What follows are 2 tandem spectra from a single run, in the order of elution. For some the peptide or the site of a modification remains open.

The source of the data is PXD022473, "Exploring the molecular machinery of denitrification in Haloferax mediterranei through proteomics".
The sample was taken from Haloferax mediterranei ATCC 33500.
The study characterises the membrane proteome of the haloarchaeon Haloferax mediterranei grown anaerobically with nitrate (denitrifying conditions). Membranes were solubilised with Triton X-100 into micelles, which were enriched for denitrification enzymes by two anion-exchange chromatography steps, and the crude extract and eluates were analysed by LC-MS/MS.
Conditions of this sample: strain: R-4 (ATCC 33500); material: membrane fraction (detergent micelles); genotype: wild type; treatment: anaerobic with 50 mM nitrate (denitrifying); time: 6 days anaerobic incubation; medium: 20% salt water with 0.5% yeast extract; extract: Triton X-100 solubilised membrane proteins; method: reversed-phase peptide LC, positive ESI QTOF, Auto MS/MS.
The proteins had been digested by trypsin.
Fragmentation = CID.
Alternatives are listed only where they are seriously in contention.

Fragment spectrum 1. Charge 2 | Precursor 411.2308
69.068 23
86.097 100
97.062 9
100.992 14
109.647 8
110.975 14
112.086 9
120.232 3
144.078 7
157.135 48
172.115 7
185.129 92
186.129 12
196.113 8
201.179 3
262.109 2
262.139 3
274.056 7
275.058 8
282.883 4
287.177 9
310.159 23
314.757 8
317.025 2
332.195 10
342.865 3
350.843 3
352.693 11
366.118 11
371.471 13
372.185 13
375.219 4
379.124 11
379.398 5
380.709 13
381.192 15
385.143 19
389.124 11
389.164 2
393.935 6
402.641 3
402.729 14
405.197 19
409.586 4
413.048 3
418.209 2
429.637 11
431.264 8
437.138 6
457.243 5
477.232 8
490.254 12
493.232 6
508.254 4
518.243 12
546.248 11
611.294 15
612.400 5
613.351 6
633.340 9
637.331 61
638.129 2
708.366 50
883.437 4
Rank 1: unknown

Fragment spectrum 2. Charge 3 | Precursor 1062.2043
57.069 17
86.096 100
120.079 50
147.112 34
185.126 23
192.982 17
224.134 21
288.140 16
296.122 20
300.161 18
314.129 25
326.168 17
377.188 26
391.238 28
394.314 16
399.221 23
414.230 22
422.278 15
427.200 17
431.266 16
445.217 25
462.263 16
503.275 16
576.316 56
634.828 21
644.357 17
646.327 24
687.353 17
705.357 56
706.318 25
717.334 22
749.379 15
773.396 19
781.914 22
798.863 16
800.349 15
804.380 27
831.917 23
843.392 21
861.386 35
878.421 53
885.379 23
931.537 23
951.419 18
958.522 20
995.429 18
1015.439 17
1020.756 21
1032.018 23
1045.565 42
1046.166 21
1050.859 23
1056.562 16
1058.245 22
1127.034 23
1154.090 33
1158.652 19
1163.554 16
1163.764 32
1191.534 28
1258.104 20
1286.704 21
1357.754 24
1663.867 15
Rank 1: ITETYGNVPSEFLATGFAQLNLIENALMK
Probability correct: 0.90
Modified residues: none | Error: -7.9 ppm | From protein: Poly(3-hydroxyalkanoate) polymerase subunit PhaC (phaC1, I3R7Z6)
Matched peaks:
imm(L/I): 86.096
imm(F): 120.079
y1: 147.112
int. LA: 185.126
b3-H2O: 326.168
y3: 391.238
y5: 576.316
y6-H2O: 687.353
y6: 705.357
b8-NH3: 861.386
b8: 878.421
y8: 931.537
y9: 1045.565
y21^2+: 1154.090
y10: 1158.652
a11: 1163.554
b11: 1191.534
y11: 1286.704
y12: 1357.754